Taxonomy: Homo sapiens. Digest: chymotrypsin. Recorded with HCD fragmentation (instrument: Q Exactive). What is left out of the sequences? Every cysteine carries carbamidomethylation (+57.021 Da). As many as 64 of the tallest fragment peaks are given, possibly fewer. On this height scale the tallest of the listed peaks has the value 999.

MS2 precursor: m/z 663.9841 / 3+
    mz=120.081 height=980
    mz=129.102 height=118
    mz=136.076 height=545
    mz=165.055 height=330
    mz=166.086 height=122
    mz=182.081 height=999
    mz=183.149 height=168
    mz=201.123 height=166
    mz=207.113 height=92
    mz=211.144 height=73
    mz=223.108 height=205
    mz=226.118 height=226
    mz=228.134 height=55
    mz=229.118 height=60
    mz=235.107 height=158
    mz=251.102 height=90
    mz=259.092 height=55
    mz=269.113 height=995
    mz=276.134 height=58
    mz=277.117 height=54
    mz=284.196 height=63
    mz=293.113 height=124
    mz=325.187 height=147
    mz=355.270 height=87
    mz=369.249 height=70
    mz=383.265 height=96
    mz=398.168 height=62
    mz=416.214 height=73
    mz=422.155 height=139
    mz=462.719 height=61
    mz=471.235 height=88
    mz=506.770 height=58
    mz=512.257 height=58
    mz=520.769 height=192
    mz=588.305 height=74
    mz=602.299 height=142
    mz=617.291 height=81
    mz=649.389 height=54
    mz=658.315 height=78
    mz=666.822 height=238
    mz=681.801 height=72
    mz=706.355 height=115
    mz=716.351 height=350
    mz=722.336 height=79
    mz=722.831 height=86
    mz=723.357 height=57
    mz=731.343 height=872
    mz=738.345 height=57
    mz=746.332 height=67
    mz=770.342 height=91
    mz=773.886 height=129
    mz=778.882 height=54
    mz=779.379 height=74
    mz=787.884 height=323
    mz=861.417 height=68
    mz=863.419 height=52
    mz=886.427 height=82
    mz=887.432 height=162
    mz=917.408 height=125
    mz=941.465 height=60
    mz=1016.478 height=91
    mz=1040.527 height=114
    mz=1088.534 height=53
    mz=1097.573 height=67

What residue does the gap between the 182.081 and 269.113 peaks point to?
Spacing 87.032 -> serine (S), residue mass 87.032.

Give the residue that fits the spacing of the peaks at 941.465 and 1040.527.
That is a gap of 99.062, so it matches valine (V) (residue mass 99.068).

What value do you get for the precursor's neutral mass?
Neutral mass = 3 × (m/z − 1.00728) = 1988.930 Da.

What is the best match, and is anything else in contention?
RMQKGDPQVYEELFSY
Estimated confidence: secure

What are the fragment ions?
y1 (182.081), y2 (269.113), b6 (716.351), b8 (941.465), b8++ (471.235), b9 (1040.527), b9++ (520.769), b10++ (602.299), b11++ (666.822), b12++ (731.343), b13++ (787.884), b14++ (861.417), y2-H2O (251.102), y3-H2O (398.168), b8-NH3++ (462.719), b9-NH3++ (512.257), b12-H2O++ (722.336), b12-NH3++ (722.831), b13-H2O++ (778.882), b13-NH3++ (779.379), internal FS-CO (207.113), internal PQ (226.118), internal QV (228.134), internal FS (235.107), internal EE (259.092), internal YE (293.113), internal PQV (325.187), internal YEE (422.155), internal PQVYE (617.291), internal PQVYEE (746.332), imm. F (120.081), imm. Y (136.076)

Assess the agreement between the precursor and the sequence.
The deviation from the calculated m/z of 663.9840 is +0.1 ppm.

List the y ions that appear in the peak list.
y1 and y2.